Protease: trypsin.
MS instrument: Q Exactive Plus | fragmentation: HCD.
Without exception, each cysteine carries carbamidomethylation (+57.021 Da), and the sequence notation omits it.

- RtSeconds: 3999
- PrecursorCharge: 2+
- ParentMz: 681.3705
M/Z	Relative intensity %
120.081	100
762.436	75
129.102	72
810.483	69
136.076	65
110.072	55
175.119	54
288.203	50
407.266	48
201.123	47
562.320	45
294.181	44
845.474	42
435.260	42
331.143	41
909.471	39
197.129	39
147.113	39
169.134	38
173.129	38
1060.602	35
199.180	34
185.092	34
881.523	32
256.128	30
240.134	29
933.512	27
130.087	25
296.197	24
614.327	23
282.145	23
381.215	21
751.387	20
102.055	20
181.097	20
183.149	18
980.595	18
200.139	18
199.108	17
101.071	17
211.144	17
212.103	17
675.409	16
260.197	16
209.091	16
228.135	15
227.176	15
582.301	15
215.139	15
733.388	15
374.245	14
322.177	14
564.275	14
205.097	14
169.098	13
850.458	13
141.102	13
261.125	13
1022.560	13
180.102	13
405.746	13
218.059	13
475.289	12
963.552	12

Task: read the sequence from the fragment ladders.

The neutral mass is 1360.726 Da for the 2+ precursor at m/z 681.3705.

y series (read from the C-terminus; start 19.018, water plus a proton):
y1 147.113: +128.095 = K
y2 260.197: +113.084 = L/I
y3 374.245: +114.048 = N
y4 475.289: +101.044 = T
y5 562.320: +87.031 = S
y6 675.409: +113.089 = L/I
y7 762.436: +87.027 = S
y8 909.471: +147.035 = M(+15.99)
y9 1022.560: +113.089 = L/I
End of the y ladder to MH+: 339.17 = a gap (residues unknown)

Partial sequence: <339.17>LM(ox)SLSTNLK. I and L are not distinguished.

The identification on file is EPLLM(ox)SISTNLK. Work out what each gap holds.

Gap 339.17 -> EPL (339.179)
The whole peptide comes to 1360.727 Da, against 1360.726 measured.

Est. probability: 99%
Peaks accounted for: 762.436: y(7)+, 129.102: y(1)-H2O+, 562.320: y(5)+, 845.474: y(8)-CH4SO+, 435.260: b(4)-H2O+, 909.471: y(8)+, 147.113: y(1)+, 130.087: y(1)-NH3+, 102.055: a(1)+, 199.108: a(2)+, 675.409: y(6)+, 260.197: y(2)+, 209.091: b(2)-H2O+, 582.301: b(5)-H2O+, 374.245: y(3)+, 322.177: b(3)-H2O+, 1022.560: y(9)+, 475.289: y(4)+